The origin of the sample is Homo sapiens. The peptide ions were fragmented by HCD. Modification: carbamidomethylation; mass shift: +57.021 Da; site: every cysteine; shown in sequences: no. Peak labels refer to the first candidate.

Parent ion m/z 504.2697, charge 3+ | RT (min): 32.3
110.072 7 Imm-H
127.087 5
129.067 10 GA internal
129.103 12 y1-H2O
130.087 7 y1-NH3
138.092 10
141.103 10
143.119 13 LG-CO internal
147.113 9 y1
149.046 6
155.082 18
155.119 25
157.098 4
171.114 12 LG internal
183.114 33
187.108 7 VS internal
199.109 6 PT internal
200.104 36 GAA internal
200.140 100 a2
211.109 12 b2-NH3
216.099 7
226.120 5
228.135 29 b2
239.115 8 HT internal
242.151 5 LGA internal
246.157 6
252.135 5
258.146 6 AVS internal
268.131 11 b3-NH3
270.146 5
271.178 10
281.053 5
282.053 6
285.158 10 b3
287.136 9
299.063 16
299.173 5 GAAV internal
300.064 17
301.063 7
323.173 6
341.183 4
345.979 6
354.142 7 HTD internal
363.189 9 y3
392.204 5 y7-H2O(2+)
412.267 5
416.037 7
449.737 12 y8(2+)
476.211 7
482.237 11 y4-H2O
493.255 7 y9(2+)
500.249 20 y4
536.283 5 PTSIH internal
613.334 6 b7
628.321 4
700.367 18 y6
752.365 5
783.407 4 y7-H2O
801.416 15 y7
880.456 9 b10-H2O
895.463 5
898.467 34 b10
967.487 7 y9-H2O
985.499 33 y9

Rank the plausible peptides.
NLGAAVSPTSIHTDK
Match confidence: 99%

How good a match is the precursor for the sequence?
Calculation gives m/z 504.2669, hence an error of +5.7 ppm.

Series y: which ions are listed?
y1, y3, y4, y6, y7, y8 and y9.